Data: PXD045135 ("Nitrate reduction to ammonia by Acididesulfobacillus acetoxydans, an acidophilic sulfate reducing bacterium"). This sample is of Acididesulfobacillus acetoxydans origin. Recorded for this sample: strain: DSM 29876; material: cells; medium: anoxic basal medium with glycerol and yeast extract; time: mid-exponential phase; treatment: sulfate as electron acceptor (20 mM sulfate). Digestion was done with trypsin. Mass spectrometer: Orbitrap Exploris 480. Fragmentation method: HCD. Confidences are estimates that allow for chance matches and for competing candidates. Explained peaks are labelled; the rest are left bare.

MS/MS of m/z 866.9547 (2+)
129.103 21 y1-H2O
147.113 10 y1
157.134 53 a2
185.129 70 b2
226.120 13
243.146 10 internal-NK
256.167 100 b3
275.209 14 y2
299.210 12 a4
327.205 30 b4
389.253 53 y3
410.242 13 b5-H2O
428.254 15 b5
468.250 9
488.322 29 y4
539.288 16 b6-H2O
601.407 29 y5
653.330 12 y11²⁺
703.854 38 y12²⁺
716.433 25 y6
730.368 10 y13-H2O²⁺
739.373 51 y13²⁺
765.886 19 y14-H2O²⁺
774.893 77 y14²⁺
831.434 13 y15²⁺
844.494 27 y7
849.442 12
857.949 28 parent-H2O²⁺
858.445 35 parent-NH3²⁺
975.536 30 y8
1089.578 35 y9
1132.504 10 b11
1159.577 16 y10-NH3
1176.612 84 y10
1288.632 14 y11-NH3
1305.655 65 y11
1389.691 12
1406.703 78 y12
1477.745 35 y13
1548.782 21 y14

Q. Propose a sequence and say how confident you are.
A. ALAATESNMQDLVNKK, probability 99%

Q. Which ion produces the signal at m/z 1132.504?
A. What appears at m/z 1132.504 is b11, namely the first 11 residues (ALAATESNMQD), charge 1+.

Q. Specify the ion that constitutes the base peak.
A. m/z 256.167 is b3: the first 3 residues (ALA), charge 1+.

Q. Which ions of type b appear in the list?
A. b2, b3, b4, b5 and b11.

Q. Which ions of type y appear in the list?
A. y1, y2, y3, y4, y5, y6, y7, y8, y9, y10, y11, y12, y13, y14 and y15.